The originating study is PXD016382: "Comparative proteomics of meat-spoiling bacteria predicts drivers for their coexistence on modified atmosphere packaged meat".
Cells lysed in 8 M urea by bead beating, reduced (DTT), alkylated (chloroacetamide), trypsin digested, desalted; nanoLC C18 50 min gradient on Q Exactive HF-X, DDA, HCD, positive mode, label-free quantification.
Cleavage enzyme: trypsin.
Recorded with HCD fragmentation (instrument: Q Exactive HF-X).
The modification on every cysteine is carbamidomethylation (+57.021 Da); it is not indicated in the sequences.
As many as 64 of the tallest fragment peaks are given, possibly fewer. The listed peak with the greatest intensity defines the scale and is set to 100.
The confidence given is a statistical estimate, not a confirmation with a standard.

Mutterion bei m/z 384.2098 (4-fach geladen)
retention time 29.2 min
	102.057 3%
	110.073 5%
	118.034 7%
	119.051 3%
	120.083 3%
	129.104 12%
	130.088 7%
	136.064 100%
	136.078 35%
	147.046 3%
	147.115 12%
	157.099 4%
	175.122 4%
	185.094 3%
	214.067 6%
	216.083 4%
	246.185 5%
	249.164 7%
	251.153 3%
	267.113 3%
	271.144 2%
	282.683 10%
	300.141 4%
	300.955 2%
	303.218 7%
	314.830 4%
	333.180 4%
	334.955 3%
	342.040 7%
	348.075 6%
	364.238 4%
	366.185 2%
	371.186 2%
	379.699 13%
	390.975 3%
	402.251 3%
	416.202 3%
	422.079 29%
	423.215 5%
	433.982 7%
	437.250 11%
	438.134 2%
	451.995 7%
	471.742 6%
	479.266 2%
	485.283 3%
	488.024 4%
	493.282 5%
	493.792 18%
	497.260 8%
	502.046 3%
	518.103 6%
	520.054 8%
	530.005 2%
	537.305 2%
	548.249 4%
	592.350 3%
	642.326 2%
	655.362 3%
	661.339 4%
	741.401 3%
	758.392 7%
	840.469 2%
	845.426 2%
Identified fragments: 102.06 is Imm-E, 110.07 is Imm-H, 175.12 is y1, 303.22 is y2, 314.83 is y8+++, 364.24 is b3, 371.19 is y6-NH3++, 379.70 is y6++, 423.22 is y7++, 437.25 is b8++, 471.74 is y8++, 493.28 is b4, 592.35 is b5, 661.34 is y5, 758.39 is y6, 845.43 is y7
Call: LIHEVPSPNEDKR [0.99]
Modified residues: none
Chemical formula: C66H108N20O22
Precursor error: +10.0 ppm
Intensity explained: 18%
Backbone bonds with an ion: 8 of 12
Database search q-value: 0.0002